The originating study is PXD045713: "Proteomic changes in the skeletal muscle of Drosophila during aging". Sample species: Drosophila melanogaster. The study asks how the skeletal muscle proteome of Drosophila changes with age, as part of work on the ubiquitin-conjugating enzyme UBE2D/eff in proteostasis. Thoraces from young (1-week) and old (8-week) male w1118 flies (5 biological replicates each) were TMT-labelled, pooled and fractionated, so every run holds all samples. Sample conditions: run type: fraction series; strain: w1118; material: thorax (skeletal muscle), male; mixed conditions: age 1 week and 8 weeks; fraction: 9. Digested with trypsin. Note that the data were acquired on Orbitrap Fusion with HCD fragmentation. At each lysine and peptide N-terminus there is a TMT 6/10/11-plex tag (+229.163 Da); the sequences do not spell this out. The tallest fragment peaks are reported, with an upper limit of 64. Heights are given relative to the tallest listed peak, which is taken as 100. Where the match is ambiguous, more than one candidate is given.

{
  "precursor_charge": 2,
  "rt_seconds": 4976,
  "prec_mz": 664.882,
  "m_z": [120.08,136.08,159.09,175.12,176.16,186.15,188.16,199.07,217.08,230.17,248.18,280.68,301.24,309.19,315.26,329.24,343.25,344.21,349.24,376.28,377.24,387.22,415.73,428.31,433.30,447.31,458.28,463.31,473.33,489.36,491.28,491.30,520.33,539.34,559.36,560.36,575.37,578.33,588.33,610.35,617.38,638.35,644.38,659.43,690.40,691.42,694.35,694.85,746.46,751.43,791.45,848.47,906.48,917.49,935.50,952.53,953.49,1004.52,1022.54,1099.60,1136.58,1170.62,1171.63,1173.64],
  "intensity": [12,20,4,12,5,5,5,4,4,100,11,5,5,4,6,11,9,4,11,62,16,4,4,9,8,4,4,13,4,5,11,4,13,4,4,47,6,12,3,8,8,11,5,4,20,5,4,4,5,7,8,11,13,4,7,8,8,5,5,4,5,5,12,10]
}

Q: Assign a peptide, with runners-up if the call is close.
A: FNFISDK
Confidence: very high, 99%
Close rivals: none found

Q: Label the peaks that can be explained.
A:
376.28 y1
491.30 y2
578.33 y3
691.42 y4
952.53 y6
377.24 b1
491.28 b2
638.35 b3
751.43 b4
953.49 b6
935.50 y6-NH3
349.24 a1
610.35 a3
120.08 immonium F
230.17 cleaved tag